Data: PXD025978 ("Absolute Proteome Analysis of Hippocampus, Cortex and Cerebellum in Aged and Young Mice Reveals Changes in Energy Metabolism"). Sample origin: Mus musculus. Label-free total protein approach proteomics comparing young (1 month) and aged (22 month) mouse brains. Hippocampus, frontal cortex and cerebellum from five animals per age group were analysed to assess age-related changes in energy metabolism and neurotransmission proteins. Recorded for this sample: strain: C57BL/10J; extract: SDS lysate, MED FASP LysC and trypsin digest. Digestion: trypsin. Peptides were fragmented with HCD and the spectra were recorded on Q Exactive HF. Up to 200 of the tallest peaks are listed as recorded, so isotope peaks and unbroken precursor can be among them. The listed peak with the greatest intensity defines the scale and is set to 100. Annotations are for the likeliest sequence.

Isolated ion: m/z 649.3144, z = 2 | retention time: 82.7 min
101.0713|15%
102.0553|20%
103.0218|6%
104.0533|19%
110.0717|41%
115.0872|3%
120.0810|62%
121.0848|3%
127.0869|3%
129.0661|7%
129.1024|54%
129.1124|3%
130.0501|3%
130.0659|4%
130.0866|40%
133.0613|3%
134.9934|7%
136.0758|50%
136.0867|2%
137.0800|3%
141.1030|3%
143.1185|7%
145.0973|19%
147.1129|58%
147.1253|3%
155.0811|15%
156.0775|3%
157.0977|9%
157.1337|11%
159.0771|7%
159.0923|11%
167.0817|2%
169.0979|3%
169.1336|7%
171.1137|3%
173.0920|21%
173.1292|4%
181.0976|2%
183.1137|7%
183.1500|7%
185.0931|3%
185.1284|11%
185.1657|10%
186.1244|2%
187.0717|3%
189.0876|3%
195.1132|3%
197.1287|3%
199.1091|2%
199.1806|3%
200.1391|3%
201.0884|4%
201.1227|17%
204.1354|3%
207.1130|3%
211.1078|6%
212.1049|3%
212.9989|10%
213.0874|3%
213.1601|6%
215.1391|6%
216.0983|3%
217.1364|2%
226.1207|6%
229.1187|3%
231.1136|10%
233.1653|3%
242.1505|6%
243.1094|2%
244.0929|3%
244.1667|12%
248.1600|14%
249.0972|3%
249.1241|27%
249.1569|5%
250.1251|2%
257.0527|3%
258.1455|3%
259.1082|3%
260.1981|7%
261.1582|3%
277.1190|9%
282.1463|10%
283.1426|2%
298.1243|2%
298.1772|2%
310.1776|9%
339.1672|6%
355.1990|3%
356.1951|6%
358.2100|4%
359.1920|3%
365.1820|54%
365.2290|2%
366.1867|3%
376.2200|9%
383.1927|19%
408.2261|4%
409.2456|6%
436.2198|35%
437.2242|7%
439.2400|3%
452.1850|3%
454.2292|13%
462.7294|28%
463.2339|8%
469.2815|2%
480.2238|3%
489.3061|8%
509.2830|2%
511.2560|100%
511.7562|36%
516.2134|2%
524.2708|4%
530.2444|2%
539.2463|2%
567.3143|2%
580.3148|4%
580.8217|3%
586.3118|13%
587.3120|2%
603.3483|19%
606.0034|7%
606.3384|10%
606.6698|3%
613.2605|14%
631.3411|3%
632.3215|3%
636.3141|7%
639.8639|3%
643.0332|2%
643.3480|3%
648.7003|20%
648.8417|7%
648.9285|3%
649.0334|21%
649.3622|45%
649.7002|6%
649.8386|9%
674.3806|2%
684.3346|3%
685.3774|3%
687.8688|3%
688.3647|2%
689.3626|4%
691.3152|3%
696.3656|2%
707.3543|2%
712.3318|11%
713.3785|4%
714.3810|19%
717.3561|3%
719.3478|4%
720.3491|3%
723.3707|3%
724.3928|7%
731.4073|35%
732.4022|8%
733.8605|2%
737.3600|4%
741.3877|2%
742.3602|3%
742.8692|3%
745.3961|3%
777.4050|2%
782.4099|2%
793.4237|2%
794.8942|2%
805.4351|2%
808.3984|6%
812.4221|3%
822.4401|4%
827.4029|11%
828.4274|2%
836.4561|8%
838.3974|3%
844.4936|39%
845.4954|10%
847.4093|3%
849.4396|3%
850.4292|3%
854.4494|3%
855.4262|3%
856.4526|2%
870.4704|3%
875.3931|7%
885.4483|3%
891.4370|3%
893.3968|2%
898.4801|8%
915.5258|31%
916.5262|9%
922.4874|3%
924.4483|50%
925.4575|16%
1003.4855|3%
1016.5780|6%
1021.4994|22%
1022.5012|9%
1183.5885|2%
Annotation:
m/z 102.0553: a1
m/z 120.0810: immonium F
m/z 121.0848: immonium F+i
m/z 129.1024: y1-18
m/z 130.0866: y1-17
m/z 136.0758: immonium Y
m/z 137.0800: immonium Y+i
m/z 147.1129: y1
m/z 249.1241: a2
m/z 250.1251: a2+i
m/z 259.1082: b2-18
m/z 277.1190: b2
m/z 298.1243: int(PPC)
m/z 310.1776: y2
m/z 409.2456: y3
m/z 462.7294: y8(2+)
m/z 463.2339: y8(2+)+i
m/z 511.2560: y9(2+)
m/z 511.7562: y9(2+)+i
m/z 516.2134: int(PCSID)
m/z 524.2708: y4
m/z 707.3543: y6-17
m/z 724.3928: y6
m/z 827.4029: y7
m/z 924.4483: y8
m/z 925.4575: y8+i
m/z 1003.4855: y9-18
m/z 1021.4994: y9
m/z 1022.5012: y9+i
Sequence: EFPPCSIDVYK - 0.99
PTMs: none
Monoisotopic mass: 1296.6060 Da
Cleavages seen: 8 of 10
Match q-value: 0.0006
Protein: Aspartoacylase (Aspa, Q8R3P0)
Protein positions: 213-223